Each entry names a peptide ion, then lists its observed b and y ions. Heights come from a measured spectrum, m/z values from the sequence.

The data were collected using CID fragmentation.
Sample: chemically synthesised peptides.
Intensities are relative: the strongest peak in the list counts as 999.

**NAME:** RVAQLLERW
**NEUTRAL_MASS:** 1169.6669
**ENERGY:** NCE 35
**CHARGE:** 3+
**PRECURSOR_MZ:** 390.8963
mz,rel_int,Annotation
205.097,160,y(1)
228.140,100,b(4)++
245.624,20,y(3)++
256.177,10,b(2)
284.682,280,b(5)++
302.166,320,y(4)++
327.214,110,b(3)
341.224,659,b(6)++
358.708,110,y(5)++
361.198,50,y(2)
405.745,40,b(7)++
455.272,430,b(4)
483.796,110,b(8)++
490.241,999,y(3)
568.357,569,b(5)
603.325,420,y(4)
681.441,10,b(6)
716.409,70,y(5)

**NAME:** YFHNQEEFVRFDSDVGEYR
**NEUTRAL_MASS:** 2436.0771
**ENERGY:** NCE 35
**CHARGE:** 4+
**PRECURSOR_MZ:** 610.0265
mz,rel_int,Annotation
262.627,40,y(4)++
312.161,50,y(5)++
338.182,100,y(2)
410.175,30,b(6)++
467.225,60,y(3)
474.696,70,b(7)++
497.241,10,y(12)+++
524.246,559,y(4)
538.244,30,b(12)+++
548.230,50,b(8)++
597.764,10,b(9)++
622.289,30,y(10)++
623.315,70,y(5)
638.620,40,b(15)+++
657.627,40,b(16)+++
671.823,50,y(11)++
675.815,20,b(10)++
690.299,10,b(5)
709.656,20,y(17)+++
738.342,10,y(6)
745.357,150,y(12)++
806.863,40,b(12)++
809.878,90,y(13)++
819.342,10,b(6)
850.379,20,b(13)++
874.400,10,y(14)++
907.892,999,b(14)++
948.385,20,b(7)
957.426,120,b(15)++
985.937,20,b(16)++

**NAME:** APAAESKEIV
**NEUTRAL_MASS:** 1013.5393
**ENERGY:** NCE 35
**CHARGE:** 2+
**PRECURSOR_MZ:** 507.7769
mz,rel_int,Annotation
169.097,50,b(2)
231.170,20,y(2)
240.134,50,b(3)
311.171,50,b(4)
328.174,20,b(7)++
360.213,20,y(3)
392.695,50,b(8)++
423.732,50,y(8)++
440.214,160,b(5)
449.237,450,b(9)++
472.258,400,y(9)++
488.308,999,y(4)
527.246,20,b(6)
575.340,100,y(5)
655.341,40,b(7)
704.383,130,y(6)
775.420,90,y(7)
784.384,150,b(8)
846.457,160,y(8)
897.468,220,b(9)

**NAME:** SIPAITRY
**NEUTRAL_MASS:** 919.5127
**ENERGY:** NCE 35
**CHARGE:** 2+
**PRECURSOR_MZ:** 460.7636
mz,rel_int,Annotation
182.081,30,y(1)
201.123,40,b(2)
360.706,999,y(6)++
370.227,30,b(7)++
439.230,20,y(3)
720.404,140,y(6)
739.446,60,b(7)

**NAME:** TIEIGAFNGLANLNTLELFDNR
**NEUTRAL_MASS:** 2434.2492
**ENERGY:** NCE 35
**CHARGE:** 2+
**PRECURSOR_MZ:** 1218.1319
mz,rel_int,Annotation
344.182,11,b(3)
404.189,227,y(3)
457.266,68,b(4)
514.287,23,b(5)
551.257,477,y(4)
585.324,102,b(6)
664.341,681,y(5)
710.365,23,y(12)++
732.393,125,b(7)
766.907,34,y(13)++
793.384,976,y(6)
795.418,148,y(14)++
846.436,79,b(8)
852.439,45,y(15)++
903.457,79,b(9)
906.468,443,y(7)
925.973,45,y(16)++
961.492,57,y(17)++
990.003,102,y(18)++
1007.516,420,y(8)
1016.541,170,b(10)
1046.545,579,y(19)++
1087.578,204,b(11)
1121.559,931,y(9)
1167.608,114,y(21)++
1201.621,715,b(12)
1234.643,363,y(10)
1314.705,182,b(13)
1348.686,863,y(11)
1419.723,999,y(12)
1428.748,114,b(14)
1529.796,34,b(15)
1532.807,295,y(13)
1589.828,488,y(14)
1642.880,91,b(16)
1703.871,193,y(15)
1771.922,68,b(17)
1850.940,114,y(16)
1885.007,45,b(18)
1921.977,34,y(17)
1978.998,57,y(18)

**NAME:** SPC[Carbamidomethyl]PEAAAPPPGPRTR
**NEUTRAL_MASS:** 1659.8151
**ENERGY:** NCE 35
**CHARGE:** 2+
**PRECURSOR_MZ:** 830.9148
mz,rel_int,Annotation
276.167,79,y(2)
345.123,53,b(3)
439.254,79,y(8)++
442.175,53,b(4)
510.291,53,y(10)++
529.320,79,y(4)
545.809,394,y(11)++
571.218,131,b(5)
586.342,184,y(5)
610.331,79,y(12)++
642.255,79,b(6)
658.857,894,y(13)++
683.395,158,y(6)
693.335,131,b(14)++
713.292,105,b(7)
738.872,999,y(14)++
780.448,131,y(7)
784.329,289,b(8)
787.399,184,y(15)++
877.500,815,y(8)
948.537,158,y(9)
978.435,26,b(10)
1019.574,131,y(10)
1090.612,237,y(11)
1132.509,26,b(12)
1316.707,184,y(13)
1385.663,79,b(14)
1486.711,184,b(15)

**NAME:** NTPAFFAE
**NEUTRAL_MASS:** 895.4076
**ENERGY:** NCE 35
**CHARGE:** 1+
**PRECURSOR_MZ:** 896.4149
mz,rel_int,Annotation
366.166,20,y(3)
513.234,150,y(4)
531.256,70,b(5)
678.325,110,b(6)
681.324,999,y(6)
749.362,160,b(7)
782.372,30,y(7)